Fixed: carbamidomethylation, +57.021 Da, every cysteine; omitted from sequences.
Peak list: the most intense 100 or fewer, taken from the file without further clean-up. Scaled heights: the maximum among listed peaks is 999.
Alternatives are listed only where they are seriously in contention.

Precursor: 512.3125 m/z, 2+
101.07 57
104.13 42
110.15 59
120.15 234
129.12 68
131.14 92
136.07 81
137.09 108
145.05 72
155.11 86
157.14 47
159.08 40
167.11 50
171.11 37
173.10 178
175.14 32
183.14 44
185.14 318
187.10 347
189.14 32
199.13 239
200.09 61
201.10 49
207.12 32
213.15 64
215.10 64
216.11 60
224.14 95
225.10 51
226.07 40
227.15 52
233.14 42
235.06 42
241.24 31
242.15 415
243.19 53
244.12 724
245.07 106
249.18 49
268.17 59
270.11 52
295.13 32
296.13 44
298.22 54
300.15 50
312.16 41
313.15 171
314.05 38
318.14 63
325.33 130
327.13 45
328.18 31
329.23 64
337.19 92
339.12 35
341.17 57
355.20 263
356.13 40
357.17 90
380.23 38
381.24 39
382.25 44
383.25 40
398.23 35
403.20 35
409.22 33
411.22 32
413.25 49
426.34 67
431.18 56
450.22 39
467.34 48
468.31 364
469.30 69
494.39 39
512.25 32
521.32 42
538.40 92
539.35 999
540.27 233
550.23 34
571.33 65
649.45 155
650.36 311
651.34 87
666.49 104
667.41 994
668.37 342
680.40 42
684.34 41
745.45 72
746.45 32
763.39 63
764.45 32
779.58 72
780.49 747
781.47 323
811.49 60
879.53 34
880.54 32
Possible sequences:
* SGVLQALLGR[Label:13C(6)15N(4)] (firm)
Molecular formula: C38[13C]6H80N10[15N]4O13
Theoretical neutral mass: 1022.6112 Da
Matched intensity: 58%
Cleavages seen: 8 of 9
Protein's organism: Homo sapiens
Measured neutral mass: 1022.610 Da
Residues whose order the peaks leave open: S1-G2
Assigned peaks:
185.14: y(1)
242.15: y(2)
355.20: y(3)
468.31: y(4)
539.35: y(5)
667.41: y(6)
780.49: y(7)
879.53: y(8)
145.05: b(2)
244.12: b(3)
357.17: b(4)
167.11: y(1)-18
224.14: y(2)-18
337.19: y(3)-18
649.45: y(6)-18
650.36: y(6)-17
339.12: b(4)-18
467.34: b(5)-18
329.23: a(4)
356.13: y(3) iso1
469.30: y(4) iso1
540.27: y(5) iso1
668.37: y(6) iso1
781.47: y(7) iso1

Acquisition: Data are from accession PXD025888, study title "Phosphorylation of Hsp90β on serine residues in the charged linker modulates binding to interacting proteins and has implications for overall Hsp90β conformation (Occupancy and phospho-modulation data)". Organism: Homo sapiens. The measurements were made on Orbitrap Fusion. MS2 resolution: low (0.5 m/z tolerance).